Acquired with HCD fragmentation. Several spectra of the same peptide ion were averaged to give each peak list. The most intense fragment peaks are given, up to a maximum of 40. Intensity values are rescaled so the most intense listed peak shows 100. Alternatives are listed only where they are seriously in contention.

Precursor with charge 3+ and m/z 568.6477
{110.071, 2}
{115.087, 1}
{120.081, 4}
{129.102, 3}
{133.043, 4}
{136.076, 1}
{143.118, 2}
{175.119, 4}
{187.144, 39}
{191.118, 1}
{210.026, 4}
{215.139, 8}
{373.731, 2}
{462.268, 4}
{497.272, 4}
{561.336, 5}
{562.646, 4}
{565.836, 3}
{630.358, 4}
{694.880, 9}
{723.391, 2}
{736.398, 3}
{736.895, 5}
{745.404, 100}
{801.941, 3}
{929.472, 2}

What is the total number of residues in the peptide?
15 residues long.

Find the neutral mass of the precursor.
Computed: 1702.921 Da. Method: (m/z − 1.00728) × 3.

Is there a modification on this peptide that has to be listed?
No, nothing to report.

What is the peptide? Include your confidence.
1) TITEEIRDGKVISSR (0.99)

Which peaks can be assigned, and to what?
ion	m/z
y1	175.119
a2	187.144
b2	215.139
y7++	373.731
y4	462.268
y13+++	497.272
y5	561.336
precursor-H2O+++	562.646
y10++	565.836
y11++	630.358
y12++	694.880
y13-H2O++	736.398
y13-NH3++	736.895
y13++	745.404
y14++	801.941